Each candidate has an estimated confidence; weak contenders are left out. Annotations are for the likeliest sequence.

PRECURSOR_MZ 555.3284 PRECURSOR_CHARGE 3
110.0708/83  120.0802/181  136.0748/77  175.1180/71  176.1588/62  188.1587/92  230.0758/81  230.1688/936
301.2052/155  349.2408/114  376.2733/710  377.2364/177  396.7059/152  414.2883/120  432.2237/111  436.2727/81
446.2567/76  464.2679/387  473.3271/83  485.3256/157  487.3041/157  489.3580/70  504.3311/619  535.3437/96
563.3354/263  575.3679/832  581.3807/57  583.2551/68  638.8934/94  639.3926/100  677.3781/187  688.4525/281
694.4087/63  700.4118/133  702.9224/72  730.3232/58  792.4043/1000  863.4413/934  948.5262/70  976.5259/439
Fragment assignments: 376.2733 is y(1), 504.3311 is y(2), 575.3679 is y(3), 688.4525 is y(4), 377.2364 is b(1), 464.2679 is b(2), 563.3354 is b(3), 677.3781 is b(4), 792.4043 is b(5), 863.4413 is b(6), 976.5259 is b(7), 487.3041 is y(2)-NH3, 446.2567 is b(2)-H2O, 349.2408 is a(1), 436.2727 is a(2), 535.3437 is a(3), 948.5262 is a(7), 230.0758 is int. ND, 120.0802 is immonium F, 230.1688 is tag ion
Peptide: (+229.16)-FSVNDALLAQK(+229.16), 99%
Calculated mass: 1662.9711 Da | Cleavages seen: 10 of 10 | Protein's organism: Rattus norvegicus | Order taken from the database: none

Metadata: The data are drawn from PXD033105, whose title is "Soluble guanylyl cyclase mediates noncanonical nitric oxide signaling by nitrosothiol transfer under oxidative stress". The study covers Mus musculus and Rattus norvegicus. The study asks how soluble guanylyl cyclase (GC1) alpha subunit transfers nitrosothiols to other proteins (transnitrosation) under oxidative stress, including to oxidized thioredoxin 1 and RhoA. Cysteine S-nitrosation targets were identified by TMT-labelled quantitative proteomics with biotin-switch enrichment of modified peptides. The peptides come from proteins digested with trypsin. Mass spectrometer used: Q Exactive HF.